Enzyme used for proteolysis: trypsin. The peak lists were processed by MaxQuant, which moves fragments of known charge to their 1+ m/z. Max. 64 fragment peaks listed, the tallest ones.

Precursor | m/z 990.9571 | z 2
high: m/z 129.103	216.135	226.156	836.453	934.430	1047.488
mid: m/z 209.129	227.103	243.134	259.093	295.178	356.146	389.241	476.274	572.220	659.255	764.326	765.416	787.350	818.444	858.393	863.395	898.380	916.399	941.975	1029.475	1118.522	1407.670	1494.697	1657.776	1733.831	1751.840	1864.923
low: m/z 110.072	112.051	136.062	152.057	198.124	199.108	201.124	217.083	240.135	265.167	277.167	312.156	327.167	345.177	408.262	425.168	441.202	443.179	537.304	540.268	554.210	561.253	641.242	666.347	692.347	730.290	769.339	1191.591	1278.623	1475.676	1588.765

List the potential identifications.
1. KPS[+79.9663]LEEVAPEESESKEL | 99%

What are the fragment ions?
198.124 (internal SK-H2O) | 199.108 (internal PE-CO) | 209.129 (b2-NH3+) | 216.135 (internal SK) | 217.083 (internal ES) | 226.156 (b2+) | 227.103 (internal PE) | 243.134 (y2-H2O+) | 259.093 (internal EE) | 295.178 (b3-H3PO4+) | 327.167 (internal ESK-H2O) | 345.177 (internal ESK) | 356.146 (internal PEE) | 389.241 (y3+) | 408.262 (b4-H3PO4+) | 443.179 (internal PEES) | 476.274 (y4+) | 537.304 (b5-H3PO4+) | 572.220 (internal PEESE) | 659.255 (internal PEESES) | 666.347 (b6-H3PO4+) | 692.347 (y6+) | 764.326 (b6+) | 765.416 (b7-H3PO4+) | 836.453 (b8-H3PO4+) | 863.395 (b7+) | 916.399 (b16-H2O++) | 934.430 (b8+) | 941.975 (prec-H3PO4++) | 1029.475 (y9-H2O+) | 1047.488 (y9+) | 1118.522 (y10+) | 1191.591 (b11-H3PO4+) | 1278.623 (b12-H3PO4+) | 1407.670 (b13-H3PO4+) | 1475.676 (y13+) | 1494.697 (b14-H3PO4+) | 1588.765 (y14+) | 1657.776 (y15-H3PO4+) | 1751.840 (b16-H3PO4+)

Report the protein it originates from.
MOB-like protein phocein (A0A913YBI1), residues 221 to 237.

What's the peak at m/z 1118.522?
Ion y10+ is the peak at m/z 1118.522: the last 10 residues (APEESESKEL), charge 1+.

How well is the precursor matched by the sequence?
The calculated m/z is 990.9561, so the error is +1.0 ppm.